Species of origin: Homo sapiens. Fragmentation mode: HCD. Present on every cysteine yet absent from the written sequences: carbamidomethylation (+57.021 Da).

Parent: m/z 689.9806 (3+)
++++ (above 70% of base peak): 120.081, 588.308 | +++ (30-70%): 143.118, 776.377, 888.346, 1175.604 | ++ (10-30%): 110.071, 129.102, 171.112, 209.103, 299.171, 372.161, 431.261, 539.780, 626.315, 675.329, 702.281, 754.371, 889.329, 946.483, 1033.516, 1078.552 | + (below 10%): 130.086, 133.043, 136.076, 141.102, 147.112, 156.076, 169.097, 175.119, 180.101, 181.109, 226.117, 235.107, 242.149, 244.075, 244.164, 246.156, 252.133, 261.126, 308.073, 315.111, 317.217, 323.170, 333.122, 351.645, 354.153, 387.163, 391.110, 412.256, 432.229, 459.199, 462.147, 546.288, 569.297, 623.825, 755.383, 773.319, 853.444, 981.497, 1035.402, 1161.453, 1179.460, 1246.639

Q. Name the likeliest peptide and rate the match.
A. HAYSENADFSGLTEDNGLK
Chance of being right: 0.99

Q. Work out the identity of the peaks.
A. 110.071 [immonium H], 120.081 [immonium F], 129.102 [y_1-H2O], 130.086 [y_1-NH3], 136.076 [immonium Y], 147.112 [y_1], 181.109 [a_2], 209.103 [b_2], 235.107 [int. AY], 317.217 [y_3], 351.645 [b_6++], 354.153 [b_3-H2O], 372.161 [b_3], 387.163 [b_7++], 431.261 [y_4], 459.199 [b_4], 546.288 [y_5], 675.329 [y_6], 702.281 [b_6], 773.319 [b_7], 776.377 [y_7], 888.346 [b_8], 946.483 [y_9], 1033.516 [y_10], 1161.453 [b_11-H2O], 1179.460 [b_11]
Apparently also in the isolation window: GLQLM[+15.9949]CTAPPGAVQGHWAR [z=3] - 171.112 [b_2], 175.119 [y_1], 246.156 [y_2], 299.171 [b_3], 412.256 [b_4], 626.315 [y_5], 754.371 [y_6], 853.444 [y_7], 981.497 [y_9], 1078.552 [y_10], 1175.604 [y_11], 1246.639 [y_12]